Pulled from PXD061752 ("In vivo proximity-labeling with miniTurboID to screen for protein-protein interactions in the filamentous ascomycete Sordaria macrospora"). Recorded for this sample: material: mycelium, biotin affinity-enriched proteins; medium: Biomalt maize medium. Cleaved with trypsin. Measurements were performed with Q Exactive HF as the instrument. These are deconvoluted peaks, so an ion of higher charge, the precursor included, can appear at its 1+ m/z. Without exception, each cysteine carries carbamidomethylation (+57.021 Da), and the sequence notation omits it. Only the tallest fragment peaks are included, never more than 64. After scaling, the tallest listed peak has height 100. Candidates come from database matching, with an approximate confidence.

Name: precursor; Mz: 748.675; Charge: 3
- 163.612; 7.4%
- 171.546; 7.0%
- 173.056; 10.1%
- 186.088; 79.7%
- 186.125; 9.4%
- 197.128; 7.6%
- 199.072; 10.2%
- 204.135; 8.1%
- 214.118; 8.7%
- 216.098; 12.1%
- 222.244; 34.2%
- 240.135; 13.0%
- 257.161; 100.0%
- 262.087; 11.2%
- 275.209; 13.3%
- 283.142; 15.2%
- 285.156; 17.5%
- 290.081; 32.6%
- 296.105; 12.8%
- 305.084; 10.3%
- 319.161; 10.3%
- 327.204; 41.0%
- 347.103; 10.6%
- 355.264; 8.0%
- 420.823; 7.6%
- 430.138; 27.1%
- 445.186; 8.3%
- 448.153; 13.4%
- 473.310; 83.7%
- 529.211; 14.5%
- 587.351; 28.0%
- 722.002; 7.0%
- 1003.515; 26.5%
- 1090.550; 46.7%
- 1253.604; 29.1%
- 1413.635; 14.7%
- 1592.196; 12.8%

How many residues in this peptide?
21 amino acid residues.

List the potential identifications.
1. AGGVCEGTVCYSGDMLNPTKK (confidence 99%)

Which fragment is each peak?
a4 257.161, y4 473.310, b3 186.088, y10 1090.550, int PTK 327.204, int CE 290.081, y11 1253.604, y5 587.351, y9 1003.515, b4 285.156, y12 1413.635, int CEGT 448.153, y2 275.209, int CE-CO 262.087, int CEG 347.103, int GD 173.056, int GGV 214.118, b5 445.186

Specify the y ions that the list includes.
y2, y4, y5, y9, y10, y11 and y12.

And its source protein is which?
Pyruvate carboxylase (SMACR_05967, A0A8S8ZUM7), residues 669 to 689.

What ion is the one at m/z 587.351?
The peak at m/z 587.351 is y5: the last 5 residues (NPTKK), charge 1+.

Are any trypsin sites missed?
Cleavage did not occur after K20; the total is 1.